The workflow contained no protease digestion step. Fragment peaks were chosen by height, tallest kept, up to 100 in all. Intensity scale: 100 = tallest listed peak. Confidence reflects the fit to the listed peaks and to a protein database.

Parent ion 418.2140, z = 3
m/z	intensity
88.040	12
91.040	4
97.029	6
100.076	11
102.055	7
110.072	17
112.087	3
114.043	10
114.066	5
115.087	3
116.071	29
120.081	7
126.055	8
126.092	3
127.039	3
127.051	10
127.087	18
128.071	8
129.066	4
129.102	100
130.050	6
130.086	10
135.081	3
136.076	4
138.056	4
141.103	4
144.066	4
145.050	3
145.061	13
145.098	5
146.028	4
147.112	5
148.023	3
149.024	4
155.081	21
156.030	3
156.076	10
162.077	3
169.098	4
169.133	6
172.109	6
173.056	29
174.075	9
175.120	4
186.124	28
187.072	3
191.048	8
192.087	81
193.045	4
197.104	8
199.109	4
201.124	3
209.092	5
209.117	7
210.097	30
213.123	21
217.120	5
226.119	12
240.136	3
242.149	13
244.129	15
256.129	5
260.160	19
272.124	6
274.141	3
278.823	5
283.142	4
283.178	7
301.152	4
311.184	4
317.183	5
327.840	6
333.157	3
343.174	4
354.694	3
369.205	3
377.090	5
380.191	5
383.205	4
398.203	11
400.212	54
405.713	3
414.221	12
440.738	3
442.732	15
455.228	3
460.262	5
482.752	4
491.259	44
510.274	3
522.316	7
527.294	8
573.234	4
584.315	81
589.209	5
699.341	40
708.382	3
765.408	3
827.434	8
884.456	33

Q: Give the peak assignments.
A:
y2+ +PT: 217.120
y3+ +G: 274.141
y5+ +PR: 527.294
y6+ +G: 584.315
y7+ +D: 699.341
y8+ +K: 827.434
y8++: 414.221
y9+ +G: 884.456
y9++: 442.732
y10++ +P: 491.259
y10+++: 327.840
b2+ +DG: 173.056
b3+ +V: 272.124
y1-H2O+: 102.055
y2-H2O+: 199.109
y3-H2O+: 256.129
a1+: 88.040
a2+: 145.061
a3+: 244.129
internal PGK: 283.178
internal GKD: 301.152
internal GPR: 311.184
internal PGKD: 398.203
internal PGKDG: 455.228
immonium R-NH3: 112.087

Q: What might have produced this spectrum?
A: DGVPGKDGPRGPT
Chance of being right: 99%